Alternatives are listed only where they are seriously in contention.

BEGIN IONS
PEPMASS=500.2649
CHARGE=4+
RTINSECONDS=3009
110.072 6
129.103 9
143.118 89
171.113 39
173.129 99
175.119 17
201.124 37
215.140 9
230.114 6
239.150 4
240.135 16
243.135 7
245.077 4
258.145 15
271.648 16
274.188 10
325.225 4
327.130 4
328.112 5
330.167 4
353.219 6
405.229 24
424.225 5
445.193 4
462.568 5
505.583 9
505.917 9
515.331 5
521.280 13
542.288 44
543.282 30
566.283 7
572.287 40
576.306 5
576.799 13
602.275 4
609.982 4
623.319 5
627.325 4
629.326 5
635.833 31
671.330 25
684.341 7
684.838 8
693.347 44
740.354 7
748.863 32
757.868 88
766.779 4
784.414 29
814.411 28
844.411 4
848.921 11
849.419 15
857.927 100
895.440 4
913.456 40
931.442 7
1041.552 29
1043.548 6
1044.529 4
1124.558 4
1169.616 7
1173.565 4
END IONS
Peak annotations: 175.119 y1 +R, 274.188 y2 +V, 405.229 y3 +M, 542.288 y4 +H, 271.648 y4^2, 671.330 y5 +E, 784.414 y6 +L, 913.456 y7 +E, 1041.552 y8 +K, 521.280 y8^2, 1169.616 y9 +Q, 635.833 y10^2 +T, 424.225 y10^3, 693.347 y11^2 +D, 462.568 y11^3, 757.868 y12^2 +E, 505.583 y12^3, 814.411 y13^2 +L, 857.927 y14^2 +S, 572.287 y14^3, 609.982 y15^3 +I, 171.113 b2 +LG, 895.440 y7-H2O, 576.306 y9-H2O^2, 576.799 y9-NH3^2, 627.325 y10-NH3^2, 684.341 y11-H2O^2, 684.838 y11-NH3^2, 748.863 y12-H2O^2, 848.921 y14-H2O^2, 849.419 y14-NH3^2, 353.219 b4-H2O, 143.118 a2, 173.129 int. IS-CO, 201.124 int. IS, 215.140 int. LE-CO, 230.114 int. TQ, 240.135 int. KE-H2O, 243.135 int. LE, 245.077 int. ED, 258.145 int. KE, 330.167 int. SLE, 445.193 int. SLED, 110.072 imm H, 505.917 y12^3 iso1
Proposed peptide: LGISLEDTQKELEHMVR, 99%
Modifications: none
Elemental formula: C85H144N24O29S
Error: +2.7 ppm
Matched intensity: 90%
Bond coverage: 15 of 16
Source protein: D-aminoacyl-tRNA deacylase 1 (DTD1, Q8TEA8)
Residues: 31-47
Protein's organism: Homo sapiens
Order taken from the database: L1-G2

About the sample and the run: The sample was taken from Homo sapiens. Spectra were acquired by HCD fragmentation.